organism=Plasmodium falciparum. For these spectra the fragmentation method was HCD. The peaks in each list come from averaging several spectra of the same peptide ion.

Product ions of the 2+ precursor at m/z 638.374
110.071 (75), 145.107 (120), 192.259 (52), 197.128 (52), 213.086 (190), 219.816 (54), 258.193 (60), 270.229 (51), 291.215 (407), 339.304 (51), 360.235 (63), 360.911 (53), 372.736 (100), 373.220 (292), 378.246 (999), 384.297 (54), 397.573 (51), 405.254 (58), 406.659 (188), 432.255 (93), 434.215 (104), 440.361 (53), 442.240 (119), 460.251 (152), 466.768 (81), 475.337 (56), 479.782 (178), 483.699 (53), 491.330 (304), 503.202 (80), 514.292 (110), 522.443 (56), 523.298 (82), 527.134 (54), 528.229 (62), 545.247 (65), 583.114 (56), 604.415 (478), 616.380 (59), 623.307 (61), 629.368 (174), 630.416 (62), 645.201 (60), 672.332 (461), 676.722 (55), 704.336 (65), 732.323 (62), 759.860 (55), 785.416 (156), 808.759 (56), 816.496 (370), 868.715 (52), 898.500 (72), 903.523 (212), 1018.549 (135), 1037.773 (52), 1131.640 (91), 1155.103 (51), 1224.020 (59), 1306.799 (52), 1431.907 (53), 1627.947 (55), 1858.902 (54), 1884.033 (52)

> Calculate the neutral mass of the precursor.
1274.733 Da = 2 × (m/z − 1.00728).

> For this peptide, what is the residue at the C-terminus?
Lysine (K)

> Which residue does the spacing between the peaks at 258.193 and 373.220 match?
The gap is 115.027, which matches aspartate (D), residue mass 115.027.

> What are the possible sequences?
[iTRAQ4plex]-IDSPDLISK[iTRAQ4plex] (confidence 99%)

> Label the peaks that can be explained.
- 145.107: intact tag
- 213.086: internal PD
- 258.193: b1
- 291.215: y1
- 360.235: y2-H2O
- 373.220: b2
- 378.246: y2
- 432.255: a3
- 442.240: b3-H2O
- 460.251: b3
- 491.330: y3
- 604.415: y4
- 629.368: parent-H2O++
- 672.332: b5
- 785.416: b6
- 816.496: y6
- 898.500: b7
- 903.523: y7
- 1018.549: y8

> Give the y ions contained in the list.
y1, y2, y3, y4, y6, y7 and y8.

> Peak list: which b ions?
b1, b2, b3, b5, b6 and b7.